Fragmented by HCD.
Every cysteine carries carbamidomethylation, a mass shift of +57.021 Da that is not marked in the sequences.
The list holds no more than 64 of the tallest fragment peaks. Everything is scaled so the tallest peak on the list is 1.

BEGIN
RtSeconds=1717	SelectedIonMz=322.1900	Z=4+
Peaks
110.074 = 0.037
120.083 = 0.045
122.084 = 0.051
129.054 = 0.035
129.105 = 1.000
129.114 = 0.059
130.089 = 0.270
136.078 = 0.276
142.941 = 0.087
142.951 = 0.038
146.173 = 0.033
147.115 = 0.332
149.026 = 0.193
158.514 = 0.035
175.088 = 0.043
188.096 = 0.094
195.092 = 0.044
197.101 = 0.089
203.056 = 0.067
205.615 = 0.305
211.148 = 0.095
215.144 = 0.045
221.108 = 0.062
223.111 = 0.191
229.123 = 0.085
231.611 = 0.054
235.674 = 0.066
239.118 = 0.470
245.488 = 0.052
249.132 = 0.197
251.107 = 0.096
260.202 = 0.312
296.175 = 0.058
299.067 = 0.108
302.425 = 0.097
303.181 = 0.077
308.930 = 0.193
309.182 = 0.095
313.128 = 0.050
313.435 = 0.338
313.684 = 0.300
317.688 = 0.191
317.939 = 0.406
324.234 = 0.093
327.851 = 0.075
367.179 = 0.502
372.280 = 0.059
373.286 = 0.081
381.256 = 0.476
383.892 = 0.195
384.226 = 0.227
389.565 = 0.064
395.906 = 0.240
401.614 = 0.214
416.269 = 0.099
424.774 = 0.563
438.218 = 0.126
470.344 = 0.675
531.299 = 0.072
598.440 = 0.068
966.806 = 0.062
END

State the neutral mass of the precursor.
1284.731 Da, the result of (m/z minus 1.00728) times 4.

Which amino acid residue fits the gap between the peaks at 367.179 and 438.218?
The separation is 71.039, consistent with alanine (A) at residue mass 71.037.

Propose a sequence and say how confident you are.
{"THQASYKPLLK": 0.99}

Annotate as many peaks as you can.
147.115 -> y1; 260.202 -> y2; 373.286 -> y3; 470.344 -> y4; 235.674 -> y4²⁺; 598.440 -> y5; 381.256 -> y6²⁺; 424.774 -> y7²⁺; 239.118 -> b2; 367.179 -> b3; 438.218 -> b4; 129.105 -> y1-H2O; 130.089 -> y1-NH3; 221.108 -> b2-H2O; 175.088 -> b3-H2O²⁺; 317.688 -> p-H2O⁴⁺; 317.939 -> p-NH3⁴⁺; 324.234 -> int(PLL); 110.074 -> imm(H); 136.078 -> imm(Y)

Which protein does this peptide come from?
Sec1 family domain-containing protein 2 (SCFD2, Q8WU76), residues 567 to 577.

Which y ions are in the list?
y1, y2, y3, y4, y5, y6 and y7.

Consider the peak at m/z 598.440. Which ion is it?
The ion y5 accounts for m/z 598.440: the last 5 residues (KPLLK), charge 1+.